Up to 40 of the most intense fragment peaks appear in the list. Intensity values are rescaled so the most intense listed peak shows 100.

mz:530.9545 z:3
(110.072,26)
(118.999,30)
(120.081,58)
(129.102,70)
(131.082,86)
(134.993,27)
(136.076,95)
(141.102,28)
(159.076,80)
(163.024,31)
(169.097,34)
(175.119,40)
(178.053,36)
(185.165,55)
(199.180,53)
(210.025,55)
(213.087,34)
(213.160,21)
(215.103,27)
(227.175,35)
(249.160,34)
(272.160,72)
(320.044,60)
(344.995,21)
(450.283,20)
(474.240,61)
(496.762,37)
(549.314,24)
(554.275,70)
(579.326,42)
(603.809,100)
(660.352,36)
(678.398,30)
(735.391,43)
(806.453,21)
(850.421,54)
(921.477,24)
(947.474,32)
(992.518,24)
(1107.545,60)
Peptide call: SALLVDADQVEKFR
How sure: 0.99
Elemental formula: C70H115N19O23
Error: +0.2 ppm
Bond coverage: 11 of 13
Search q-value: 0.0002
Observed mass: 1589.842 Da
Order not shown by the fragments: S1-A2, K12-F13
Peak annotations:
- F immonium, 120.081
- a2, 131.082
- b2, 159.076
- y1, 175.119
- int LV-CO, 185.165
- int LL-CO, 199.180
- int LV, 213.160
- int VD, 215.103
- int LL, 227.175
- b3, 272.160
- y3, 450.283
- y8++, 496.762
- y9++, 554.275
- y4, 579.326
- y10++, 603.809
- y11++, 660.352
- y5, 678.398
- y6, 806.453
- y7, 921.477
- y8, 992.518
- y9, 1107.545

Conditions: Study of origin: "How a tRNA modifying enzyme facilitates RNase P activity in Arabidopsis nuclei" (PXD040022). The origin of the sample is Nicotiana benthamiana. The sample: material: leaves; extract: immunoprecipitation. The protease used was trypsin. The measurements were made on Q Exactive.